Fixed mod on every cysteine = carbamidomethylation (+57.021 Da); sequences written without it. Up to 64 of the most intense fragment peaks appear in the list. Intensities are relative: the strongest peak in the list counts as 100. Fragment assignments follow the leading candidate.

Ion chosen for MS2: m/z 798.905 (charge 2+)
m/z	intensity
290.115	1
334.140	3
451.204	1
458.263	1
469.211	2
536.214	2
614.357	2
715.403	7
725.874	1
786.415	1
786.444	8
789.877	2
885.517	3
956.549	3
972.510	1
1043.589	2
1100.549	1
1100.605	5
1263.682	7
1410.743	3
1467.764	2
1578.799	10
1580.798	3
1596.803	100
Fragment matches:
458.263 → y4
614.357 → y5 +R
715.403 → y6 +T
786.444 → y7 +A
885.517 → y8 +V
956.549 → y9 +A
1043.589 → y10 +S
1100.605 → y11 +G
1263.682 → y12 +Y
1410.743 → y13 +F
1467.764 → y14 +G
334.140 → b3 +EGF
725.874 → y14-NH3++
536.214 → b5-H2O
1596.803 → precursor
ID: EGFYGSAVATRPVDK (0.99)
Modifications: none
Molecular formula: C71H109N19O23
Theoretical neutral mass: 1595.7944 Da
Backbone bonds with an ion: 11 of 14
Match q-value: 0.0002
Order not shown by the fragments: P12-K15

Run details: Source species: Mus musculus. The protease used was trypsin. Instrument used: timsTOF Pro.